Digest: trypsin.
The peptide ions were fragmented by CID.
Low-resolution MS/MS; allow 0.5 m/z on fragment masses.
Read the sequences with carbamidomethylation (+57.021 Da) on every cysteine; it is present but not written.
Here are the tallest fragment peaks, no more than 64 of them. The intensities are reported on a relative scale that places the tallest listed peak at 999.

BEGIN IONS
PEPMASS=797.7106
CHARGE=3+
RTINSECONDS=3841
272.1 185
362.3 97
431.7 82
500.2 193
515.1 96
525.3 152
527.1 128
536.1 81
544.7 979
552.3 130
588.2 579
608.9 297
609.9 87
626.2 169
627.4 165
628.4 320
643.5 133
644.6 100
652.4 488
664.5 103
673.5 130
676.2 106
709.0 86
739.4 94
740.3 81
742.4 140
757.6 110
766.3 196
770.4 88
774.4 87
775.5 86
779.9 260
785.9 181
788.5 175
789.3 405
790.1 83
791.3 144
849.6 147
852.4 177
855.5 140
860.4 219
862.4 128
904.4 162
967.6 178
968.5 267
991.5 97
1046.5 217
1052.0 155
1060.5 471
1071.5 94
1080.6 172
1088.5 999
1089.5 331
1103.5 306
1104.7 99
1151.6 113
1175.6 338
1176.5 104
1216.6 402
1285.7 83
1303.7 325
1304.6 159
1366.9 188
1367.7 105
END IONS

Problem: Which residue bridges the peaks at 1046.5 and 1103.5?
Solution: With a residue mass of 57.0, glycine (G) matches the gap of 57.0.

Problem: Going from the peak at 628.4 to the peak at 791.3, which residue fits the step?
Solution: The gap comes to 162.9. The residue that fits is tyrosine (Y), residue mass 163.1.

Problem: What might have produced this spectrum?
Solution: LSM(ox)EQAIADAGLSPEAYQNNPR
Certainty: very high

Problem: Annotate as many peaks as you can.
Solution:
y2+ 272.1
y4+ 500.2
y5+ 628.4
y6+ 791.3
y7+ 862.4
y7++ 431.7
y8+ 991.5
y9+ 1088.5
y9++ 544.7
y10+ 1175.6
y12++ 673.5
y13++ 709.0
y14++ 766.3
b7+ 789.3
b8+ 860.4
b10+ 1046.5
b11+ 1103.5
b11++ 552.3
b12+ 1216.6
b12++ 608.9
b13+ 1303.7
b13++ 652.4
b20++ 1060.5
y6-NH3+ 774.4
y9-NH3+ 1071.5
y12-H2O++ 664.5
y16-H2O++ 849.6
b13-H2O+ 1285.7
b13-H2O++ 643.5
b5-NH3+ or y10++ 588.2
y9+ iso1 1089.5
b11+ iso1 1104.7
y10+ iso1 1176.5
b13+ iso1 1304.6